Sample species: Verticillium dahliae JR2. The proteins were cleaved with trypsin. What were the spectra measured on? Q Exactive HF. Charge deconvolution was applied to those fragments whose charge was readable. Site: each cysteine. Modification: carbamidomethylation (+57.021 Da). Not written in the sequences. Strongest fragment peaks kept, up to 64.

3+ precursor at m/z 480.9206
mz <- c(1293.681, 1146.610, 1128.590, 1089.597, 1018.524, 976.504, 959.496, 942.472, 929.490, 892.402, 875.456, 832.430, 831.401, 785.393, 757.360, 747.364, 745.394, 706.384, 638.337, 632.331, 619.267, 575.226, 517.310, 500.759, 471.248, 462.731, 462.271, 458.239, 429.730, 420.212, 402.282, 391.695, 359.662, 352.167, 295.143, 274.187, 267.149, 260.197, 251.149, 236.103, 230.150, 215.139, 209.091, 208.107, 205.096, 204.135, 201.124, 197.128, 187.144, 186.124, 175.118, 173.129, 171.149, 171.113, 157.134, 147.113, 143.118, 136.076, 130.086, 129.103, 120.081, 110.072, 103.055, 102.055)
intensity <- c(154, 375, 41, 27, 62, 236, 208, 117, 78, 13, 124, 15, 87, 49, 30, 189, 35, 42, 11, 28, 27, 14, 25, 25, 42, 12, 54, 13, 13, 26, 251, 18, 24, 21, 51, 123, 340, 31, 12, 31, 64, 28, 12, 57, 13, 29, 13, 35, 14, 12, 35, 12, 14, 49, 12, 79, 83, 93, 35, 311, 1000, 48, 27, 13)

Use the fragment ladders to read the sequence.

Neutral mass 1439.740 Da (precursor m/z 480.9206, 3+).

y fragments, read from the C-terminus, starting with one water and one proton (19.018):
y1 147.113: +128.095 = K
y3 402.282: +255.169 = a gap that could be R + V
y4 517.310: +115.028 = D
y5 632.331: +115.021 = D
y6 747.364: +115.033 = D
y7 875.456: +128.092 = K
y8 976.504: +101.048 = T
y9 1089.597: +113.093 = L/I
y10 1146.610: +57.013 = G
y11 1293.681: +147.071 = F
Last y -> MH+ (whole peptide): 147.07 = F

b ladder, read from the N-terminal end, beginning with a proton (1.007):
b2 295.143: +294.136 = perhaps F + F
b3 352.167: +57.024 = G

That gives FFGLTKDDD[gap 255.169]K; these steps do not settle the rest. L stands for leucine or isoleucine, which have the same mass.

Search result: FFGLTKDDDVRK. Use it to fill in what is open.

VR accounts for the 255.169 gap (calc. 255.170).
Whole peptide: calculated 1439.741 Da, measured 1439.740.

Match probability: 0.99
Fragment matches:
120.081	imm(F)
1146.610	y(10)+
267.149	a(2)+
129.103	y(1)-H2O+
402.282	y(3)+
976.504	y(8)+
747.364	y(6)+
1293.681	y(11)+
875.456	y(7)+
143.118	int GL-CO
147.113	y(1)+
230.150	int TK
295.143	b(2)+
171.113	int GL
1128.590	y(10)-H2O+
130.086	y(1)-NH3+
197.128	int LT-H2O
215.139	int LT
632.331	y(5)+
1089.597	y(9)+
517.310	y(4)+
352.167	b(3)+
187.144	int LT-CO
205.096	int FG
462.731	b(8)++
638.337	y(11)-H2O++